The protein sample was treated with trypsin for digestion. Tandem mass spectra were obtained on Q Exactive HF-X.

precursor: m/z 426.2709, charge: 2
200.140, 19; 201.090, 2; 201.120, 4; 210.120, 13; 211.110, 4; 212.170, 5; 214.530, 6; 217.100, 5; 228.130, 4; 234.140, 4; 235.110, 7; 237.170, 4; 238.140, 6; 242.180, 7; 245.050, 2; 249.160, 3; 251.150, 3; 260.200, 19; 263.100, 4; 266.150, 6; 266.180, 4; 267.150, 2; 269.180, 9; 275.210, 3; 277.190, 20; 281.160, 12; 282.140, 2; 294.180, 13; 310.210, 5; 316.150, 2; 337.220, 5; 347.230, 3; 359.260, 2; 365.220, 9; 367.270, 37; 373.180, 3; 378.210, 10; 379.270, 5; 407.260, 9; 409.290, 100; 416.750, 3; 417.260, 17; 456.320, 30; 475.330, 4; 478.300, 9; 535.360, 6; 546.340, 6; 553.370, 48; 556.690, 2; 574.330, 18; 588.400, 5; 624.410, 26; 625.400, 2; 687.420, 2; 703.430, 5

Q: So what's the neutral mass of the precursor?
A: 850.527 Da, the result of (m/z minus 1.00728) times 2.

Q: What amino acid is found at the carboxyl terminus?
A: K, lysine.

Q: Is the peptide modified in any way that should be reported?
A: No, nothing to report.

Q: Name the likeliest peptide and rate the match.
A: QVAPPVLK
Assignment confidence: very strong, 99%

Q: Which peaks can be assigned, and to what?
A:
| m/z | ion |
|---|---|
| 260.200 | y2 |
| 359.260 | y3 |
| 456.320 | y4 |
| 553.370 | y5 |
| 277.190 | y5^2+ |
| 624.410 | y6 |
| 228.130 | b2 |
| 210.120 | b2-H2O |
| 211.110 | b2-NH3 |
| 281.160 | b3-H2O |
| 282.140 | b3-NH3 |
| 378.210 | b4-H2O |
| 574.330 | b6-H2O |
| 687.420 | b7-H2O |
| 200.140 | a2 |
| 417.260 | precursor-H2O^2+ |
| 266.150 | int(APP) |
| 294.180 | int(PPV) |
| 365.220 | int(VAPP) |

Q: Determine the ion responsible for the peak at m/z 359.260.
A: The peak at m/z 359.260 is assigned to y3, which represents the last 3 residues (VLK), charge 1+.

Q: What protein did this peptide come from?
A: ER membrane protein complex subunit 1 (Emc1, A0A8I5ZYA8), residues 616 to 623.

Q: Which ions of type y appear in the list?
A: y2, y3, y4, y5 and y6.

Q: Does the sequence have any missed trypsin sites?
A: Missed sites: 0.